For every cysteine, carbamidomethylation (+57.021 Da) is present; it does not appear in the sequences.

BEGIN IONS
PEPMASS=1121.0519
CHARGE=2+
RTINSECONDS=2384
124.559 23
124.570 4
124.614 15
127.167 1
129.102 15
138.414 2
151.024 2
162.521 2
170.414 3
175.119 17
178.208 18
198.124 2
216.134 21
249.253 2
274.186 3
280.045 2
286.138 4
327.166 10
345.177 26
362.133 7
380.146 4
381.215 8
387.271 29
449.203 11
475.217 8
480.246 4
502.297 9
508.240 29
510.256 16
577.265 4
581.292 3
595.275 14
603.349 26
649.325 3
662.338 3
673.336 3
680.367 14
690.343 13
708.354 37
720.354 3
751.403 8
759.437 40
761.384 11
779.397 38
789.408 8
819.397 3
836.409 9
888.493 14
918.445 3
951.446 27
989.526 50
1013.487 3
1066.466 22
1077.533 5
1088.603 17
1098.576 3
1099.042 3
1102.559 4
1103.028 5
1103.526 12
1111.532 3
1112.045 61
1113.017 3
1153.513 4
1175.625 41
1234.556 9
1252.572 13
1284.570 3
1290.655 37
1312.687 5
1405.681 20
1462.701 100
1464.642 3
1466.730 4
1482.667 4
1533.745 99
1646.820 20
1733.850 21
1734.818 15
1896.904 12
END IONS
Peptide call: SKEYSIAGDDSVTEGVTDLVR
How sure: 0.99
PTMs: none
Calculated mass: 2240.0808 Da
Precursor mass error: +3.8 ppm
Explained intensity: 82%
Bond coverage: 19 of 20
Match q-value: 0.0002
Neutral mass: 2240.089 Da
Residues whose order the peaks leave open: G15-V16
Fragment ions: 1462.701 y14, 1533.745 y15, 1112.045 parent-H2O++, 989.526 y9, 1175.625 y11, 759.437 y7, 779.397 b7, 708.354 b6, 1290.655 y12, 387.271 y3, 508.240 b4, 951.446 b9, 345.177 b3, 603.349 y5, 1066.466 b10, 1733.850 y17, 216.134 b2, 1646.820 y16, 1405.681 y13, 175.119 y1, 1088.603 y10, 595.275 b5, 680.367 a6, 888.493 y8, 1252.572 b12, 690.343 b6-H2O, 1896.904 y18, 761.384 b7-H2O, 327.166 b3-H2O, 836.409 b8, 1234.556 b12-H2O, 502.297 y4, 751.403 a7, 362.133 int. EYS-H2O, 1077.533 y20++, 577.265 b11++, 1153.513 b11, 1482.667 b14, 286.138 int. EGV, 380.146 int. EYS, 480.246 a4, 274.186 y2, 1464.642 b14-H2O, 819.397 b8-NH3, 1013.487 y19++, 198.124 b2-H2O

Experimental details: The sample: run type: standard; material: synthetic tryptic peptide pool. Measured on Orbitrap Fusion ETD (HCD). The sample consists of synthetic peptides.